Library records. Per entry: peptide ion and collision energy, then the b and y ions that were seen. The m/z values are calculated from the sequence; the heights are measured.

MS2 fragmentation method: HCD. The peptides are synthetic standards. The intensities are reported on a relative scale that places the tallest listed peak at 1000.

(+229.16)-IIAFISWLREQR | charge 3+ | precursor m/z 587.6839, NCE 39
175.119:629 [y1] 303.178:926 [y2] 343.254:407 [b1] 432.220:148 [y3] 444.246:74 [y6++] 456.338:296 [b2] 487.762:74 [y7++] 527.375:815 [b3] 617.838:74 [y9++] 653.357:185 [y10++]
665.416:185 [b9++] 674.444:1000 [b4] 701.405:111 [y5] 709.899:407 [y11++] 729.937:444 [b10++] 787.528:148 [b5] 793.966:222 [b11++] 874.560:259 [b6]

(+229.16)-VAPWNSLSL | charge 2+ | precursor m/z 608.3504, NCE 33
132.102:156 [y1] 219.134:656 [y2] 329.239:104 [b1] 332.218:31 [y3] 400.276:1000 [b2] 497.328:146 [b3] 683.408:885 [b4] 797.451:458 [b5] 884.483:885 [b6] 997.567:198 [b7]

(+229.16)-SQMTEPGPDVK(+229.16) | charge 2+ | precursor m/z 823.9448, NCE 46
317.202:700 [b1] 376.276:580 [y1] 445.261:1000 [b2] 475.344:650 [y2] 576.301:580 [b3] 590.371:50 [y3] 677.349:320 [b4] 687.424:170 [y4] 744.445:140 [y5] 806.392:180 [b5]
841.498:220 [y6] 903.444:30 [b6] 960.466:20 [b7] 1172.546:10 [b9]

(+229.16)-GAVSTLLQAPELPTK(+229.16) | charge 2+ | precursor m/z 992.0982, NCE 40
287.192:170 [b1] 358.229:570 [b2] 376.276:630 [y1] 457.297:440 [b3] 477.323:110 [y2] 544.329:390 [b4] 574.376:1000 [y3] 645.377:620 [b5] 687.460:220 [y4] 758.461:690 [b6]
816.503:20 [y5] 871.545:410 [b7] 913.556:280 [y6] 984.593:70 [y7] 999.604:290 [b8] 1070.641:100 [b9] 1296.736:30 [b11]

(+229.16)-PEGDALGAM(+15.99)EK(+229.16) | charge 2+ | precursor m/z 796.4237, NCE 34
327.223:20 [b1] 376.276:570 [y1] 456.266:410 [b2] 505.318:170 [y2] 513.287:90 [b3] 628.314:1000 [b4] 652.354:40 [y3] 699.351:200 [b5] 723.391:60 [y4] 780.412:160 [y5]
812.435:300 [b6] 869.457:150 [b7] 893.496:40 [y6] 940.494:150 [b8] 964.534:190 [y7] 1136.582:50 [y9] 1216.572:70 [b10]

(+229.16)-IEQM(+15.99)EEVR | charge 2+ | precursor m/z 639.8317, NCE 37
175.119:500 [y1] 274.187:1000 [y2] 343.254:250 [b1] 403.230:150 [y3] 472.297:280 [b2] 532.273:70 [y4] 600.355:260 [b3] 747.391:50 [b4] 807.367:30 [y6] 876.433:70 [b5]
936.409:50 [y7] 1005.476:130 [b6] 1104.544:40 [b7]

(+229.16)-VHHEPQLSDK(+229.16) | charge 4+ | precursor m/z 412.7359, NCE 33
246.155:30 [y2++] 277.155:180 [b5+++] 289.671:20 [y3++] 302.182:290 [b3++] 319.842:70 [b6+++] 329.239:120 [b1] 366.703:1000 [b4++] 376.276:860 [y1] 386.547:20 [b8+++] 415.230:580 [b5++]
466.298:440 [b2] 479.259:910 [b6++] 491.303:870 [y2] 535.801:40 [b7++] 578.335:590 [y3] 603.356:160 [b3] 691.419:40 [y4] 732.399:500 [b4]

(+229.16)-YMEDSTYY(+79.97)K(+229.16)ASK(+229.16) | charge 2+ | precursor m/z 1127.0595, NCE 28
376.276:190 [y1] 393.234:190 [b1] 463.308:180 [y2] 524.274:110 [b2] 534.345:100 [y3] 653.317:190 [b3] 743.391:270 [y8++] 768.344:1000 [b4] 800.905:50 [y9++] 855.376:60 [b5]
865.426:30 [y10++] 891.603:70 [y4] 895.909:40 [b10++] 930.946:150 [y11++] 939.425:50 [b11++] 956.423:70 [b6] 1134.632:70 [y5] 1297.696:30 [y6] 1362.516:30 [b8] 1398.743:30 [y7]
1485.776:210 [y8]

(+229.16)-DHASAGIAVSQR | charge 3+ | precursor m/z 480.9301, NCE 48
175.119:730 [y1] 241.632:830 [b2++] 277.150:240 [b3++] 303.178:60 [y2] 320.666:400 [b4++] 345.197:1000 [b1] 384.696:110 [b6++] 390.210:270 [y3] 482.256:950 [b2] 489.278:250 [y4]
553.293:160 [b3] 560.315:480 [y5] 640.325:140 [b4] 673.399:70 [y6] 711.362:100 [b5] 730.421:110 [y7] 768.384:150 [b6] 801.458:40 [y8]

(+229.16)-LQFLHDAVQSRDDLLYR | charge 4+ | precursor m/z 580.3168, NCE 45
175.119:380 [y1] 338.182:70 [y2] 343.254:410 [b1] 434.766:30 [b5++] 451.266:60 [y3] 471.313:1000 [b2] 492.279:120 [b6++] 519.272:20 [y8++] 527.798:40 [b7++] 529.934:10 [y13+++]
564.350:260 [y4] 585.639:10 [b13+++] 618.381:520 [b3] 632.836:20 [y10++] 668.354:160 [y11++] 679.377:110 [y5] 725.868:130 [y12++] 731.465:180 [b4] 794.404:120 [y6] 877.955:20 [b13++]
934.497:10 [b14++] 983.551:10 [b6]

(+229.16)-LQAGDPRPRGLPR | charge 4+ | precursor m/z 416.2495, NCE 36
175.119:30 [y1] 272.172:40 [y2] 284.516:10 [y7+++] 316.867:1000 [y8+++] 343.254:70 [b1] 348.219:150 [y6++] 442.277:40 [y4] 471.313:60 [b2] 474.796:20 [y8++] 542.350:20 [b3]
599.371:20 [b4] 714.398:230 [b5]

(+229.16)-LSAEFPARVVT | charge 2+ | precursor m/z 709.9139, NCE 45
120.066:20 [y1] 219.134:40 [y2] 343.254:400 [b1] 430.286:280 [b2] 474.303:30 [y4] 501.323:280 [b3] 545.341:20 [y5] 551.316:160 [b8++] 600.851:20 [b9++] 630.366:1000 [b4]
642.393:130 [y6] 777.434:470 [b5] 789.462:140 [y7] 874.487:20 [b6] 918.504:20 [y8] 945.524:70 [b7] 989.541:20 [y9] 1076.573:70 [y10] 1200.694:20 [b9]

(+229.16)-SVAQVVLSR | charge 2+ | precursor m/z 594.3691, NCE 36
175.119:440 [y1] 262.151:70 [y2] 317.202:220 [b1] 375.235:60 [y3] 416.271:170 [b2] 474.303:80 [y4] 487.308:230 [b3] 573.372:130 [y5] 615.366:940 [b4] 701.430:110 [y6]
714.435:1000 [b5] 772.468:340 [y7] 813.503:600 [b6] 871.536:260 [y8] 926.587:150 [b7] 1013.619:170 [b8]

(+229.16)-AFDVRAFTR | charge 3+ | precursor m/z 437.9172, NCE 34
175.119:30 [y1] 301.207:20 [b1] 375.224:1000 [y6++] 423.235:20 [y3] 448.276:30 [b2] 494.272:50 [y4] 563.303:330 [b3]